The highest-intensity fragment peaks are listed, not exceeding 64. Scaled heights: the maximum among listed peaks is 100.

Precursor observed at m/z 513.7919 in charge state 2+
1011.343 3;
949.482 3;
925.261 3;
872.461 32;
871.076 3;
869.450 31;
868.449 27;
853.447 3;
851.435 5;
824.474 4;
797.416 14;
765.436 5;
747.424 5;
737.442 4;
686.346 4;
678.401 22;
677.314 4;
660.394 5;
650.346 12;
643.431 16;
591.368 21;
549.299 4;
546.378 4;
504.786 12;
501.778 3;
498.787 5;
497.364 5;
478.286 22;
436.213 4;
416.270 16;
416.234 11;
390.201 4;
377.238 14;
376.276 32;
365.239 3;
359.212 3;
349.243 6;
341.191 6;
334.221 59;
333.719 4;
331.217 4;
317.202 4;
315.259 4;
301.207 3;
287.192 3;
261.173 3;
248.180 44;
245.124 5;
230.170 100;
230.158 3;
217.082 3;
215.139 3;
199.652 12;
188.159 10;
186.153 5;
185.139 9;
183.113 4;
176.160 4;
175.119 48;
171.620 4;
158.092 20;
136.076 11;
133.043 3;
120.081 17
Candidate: (+229.16)-FTLSSSR 0.99
PTMs: a TMT 6/10/11-plex tag on the N-terminus | Theoretical neutral mass: 1025.5708 Da | Precursor mass error: -1.6 ppm | Cleavages seen: 6 of 6 | Taxon: Homo sapiens | Precursor neutral mass: 1025.569 Da
Ions assigned: whole tag at 230.170 | y_1 at 175.119 | b_4 at 678.401 | b_2 at 478.286 | b_3 at 591.368 | y_1-NH3 at 158.092 | imm F at 120.081 | b_1 at 377.238 | precursor-H2O^2 at 504.786 | y_6 at 650.346 | a_1 at 349.243 | b_5-H2O at 747.424 | y_2-NH3 at 245.124 | b_5 at 765.436 | b_4-H2O at 660.394 | y_4 at 436.213 | a_5 at 737.442 | y_5 at 549.299

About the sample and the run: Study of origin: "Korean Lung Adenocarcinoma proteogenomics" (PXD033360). Sample: Homo sapiens. The sample: material: lung tissue; clinical group: never-smoker lung adenocarcinoma without EGFR or ALK alteration; extract: tryptic peptides, high-pH reversed-phase fraction, global proteome; fraction: 16. Enzyme used for proteolysis: trypsin. Acquisition details: instrument Q Exactive, fragmentation HCD.